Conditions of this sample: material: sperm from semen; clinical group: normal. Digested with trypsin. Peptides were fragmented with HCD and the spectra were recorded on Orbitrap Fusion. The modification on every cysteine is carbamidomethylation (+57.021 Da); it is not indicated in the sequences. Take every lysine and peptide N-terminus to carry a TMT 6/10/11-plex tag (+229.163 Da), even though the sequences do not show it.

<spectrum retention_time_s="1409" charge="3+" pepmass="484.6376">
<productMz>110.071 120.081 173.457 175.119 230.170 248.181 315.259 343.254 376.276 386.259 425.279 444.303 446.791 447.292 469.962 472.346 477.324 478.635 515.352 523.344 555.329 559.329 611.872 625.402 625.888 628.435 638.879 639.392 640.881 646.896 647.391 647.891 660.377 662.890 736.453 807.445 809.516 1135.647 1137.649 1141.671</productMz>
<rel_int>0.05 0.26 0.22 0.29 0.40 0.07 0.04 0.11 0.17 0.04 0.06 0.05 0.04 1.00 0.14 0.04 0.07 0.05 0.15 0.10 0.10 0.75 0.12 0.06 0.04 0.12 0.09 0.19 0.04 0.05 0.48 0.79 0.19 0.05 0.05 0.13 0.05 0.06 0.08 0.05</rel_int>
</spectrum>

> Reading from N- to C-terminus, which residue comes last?
R (arginine).

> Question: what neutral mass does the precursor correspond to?
The neutral mass is 1450.891 Da, from (m/z − 1.00728) × 3.

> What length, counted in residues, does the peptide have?
The peptide has 8 residues.

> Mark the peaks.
{"y1 +R": 175.12, "y5^2": 447.29, "y7^2 +TD": 555.33, "b1 +L": 343.25, "b2 +T": 444.30, "b3 +D": 559.33, "b4 +T": 660.38, "b5 +F": 807.45, "b7^2 +LK": 639.39, "y2-17": 515.35, "y3-17": 628.44, "a1": 315.26, "p-18^3": 478.64, "imm. F": 120.08, "whole tag": 230.17}

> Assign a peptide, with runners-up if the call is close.
LTDTFLKR
How sure: high
Alternatives: nothing close

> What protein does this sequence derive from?
Trafficking protein particle complex subunit 13 (TRAPPC13, A5PLN9), residues 389 to 396.